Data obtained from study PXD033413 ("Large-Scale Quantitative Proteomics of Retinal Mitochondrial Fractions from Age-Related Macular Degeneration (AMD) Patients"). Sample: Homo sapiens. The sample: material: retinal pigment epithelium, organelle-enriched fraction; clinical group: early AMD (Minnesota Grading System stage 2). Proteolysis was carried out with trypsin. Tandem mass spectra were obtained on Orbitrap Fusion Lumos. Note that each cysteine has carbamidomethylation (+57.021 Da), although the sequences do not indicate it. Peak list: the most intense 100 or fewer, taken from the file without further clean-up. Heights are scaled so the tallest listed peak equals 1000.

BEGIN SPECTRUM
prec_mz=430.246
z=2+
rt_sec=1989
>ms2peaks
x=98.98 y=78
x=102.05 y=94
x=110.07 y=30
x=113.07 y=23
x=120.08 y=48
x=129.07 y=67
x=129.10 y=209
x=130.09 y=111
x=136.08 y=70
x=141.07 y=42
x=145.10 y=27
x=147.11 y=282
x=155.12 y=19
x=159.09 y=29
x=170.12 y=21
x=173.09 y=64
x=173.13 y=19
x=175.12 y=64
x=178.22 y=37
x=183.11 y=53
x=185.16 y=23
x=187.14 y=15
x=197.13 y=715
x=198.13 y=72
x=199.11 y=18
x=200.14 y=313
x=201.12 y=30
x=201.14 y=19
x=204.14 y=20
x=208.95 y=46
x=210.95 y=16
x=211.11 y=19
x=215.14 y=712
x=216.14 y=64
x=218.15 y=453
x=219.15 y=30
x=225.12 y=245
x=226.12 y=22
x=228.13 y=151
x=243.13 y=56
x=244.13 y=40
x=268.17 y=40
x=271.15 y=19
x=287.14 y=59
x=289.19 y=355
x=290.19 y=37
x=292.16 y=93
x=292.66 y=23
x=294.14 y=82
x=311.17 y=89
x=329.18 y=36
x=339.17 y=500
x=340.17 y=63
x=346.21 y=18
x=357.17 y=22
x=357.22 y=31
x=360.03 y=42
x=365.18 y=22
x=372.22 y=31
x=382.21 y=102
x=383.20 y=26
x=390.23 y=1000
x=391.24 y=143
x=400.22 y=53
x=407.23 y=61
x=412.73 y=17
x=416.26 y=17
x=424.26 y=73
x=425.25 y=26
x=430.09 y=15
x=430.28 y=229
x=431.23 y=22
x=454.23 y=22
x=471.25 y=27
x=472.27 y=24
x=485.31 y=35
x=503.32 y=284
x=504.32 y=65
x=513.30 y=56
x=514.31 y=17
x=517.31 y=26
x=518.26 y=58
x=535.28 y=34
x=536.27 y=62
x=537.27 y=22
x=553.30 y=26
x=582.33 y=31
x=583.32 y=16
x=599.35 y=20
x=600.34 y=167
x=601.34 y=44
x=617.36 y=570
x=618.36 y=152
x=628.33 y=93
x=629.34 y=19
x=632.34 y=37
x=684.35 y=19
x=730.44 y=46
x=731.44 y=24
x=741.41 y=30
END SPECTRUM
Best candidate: ELNITAAK 0.99
Molecular formula: C37H66N10O13
Share of listed intensity explained: 67%
Cleavages seen: 7 of 7
Species: Homo sapiens
Order taken from the database: none
Fragment matches:
102.05,a1
129.10,y1-H2O
130.09,y1-NH3
145.10,TA-CO internal
147.11,y1
173.09,TA internal
200.14,y2-H2O
201.12,y2-NH3
201.14,y2-H2O isotope
215.14,a2
216.14,a2 isotope
218.15,y2
219.15,y2 isotope
225.12,b2-H2O
228.13,LN internal
243.13,b2
244.13,TAA internal
289.19,y3
290.19,y3 isotope
329.18,a3
339.17,b3-H2O
340.17,b3-H2O isotope
357.17,b3
357.22,y7-NH3(2+)
372.22,y4-H2O
390.23,y4
391.24,y4 isotope
400.22,NITA internal
485.31,y5-H2O
503.32,y5
504.32,y5 isotope
553.30,b5-H2O
599.35,y6-H2O
600.34,y6-NH3
601.34,y6-NH3 isotope
617.36,y6
618.36,y6 isotope
730.44,y7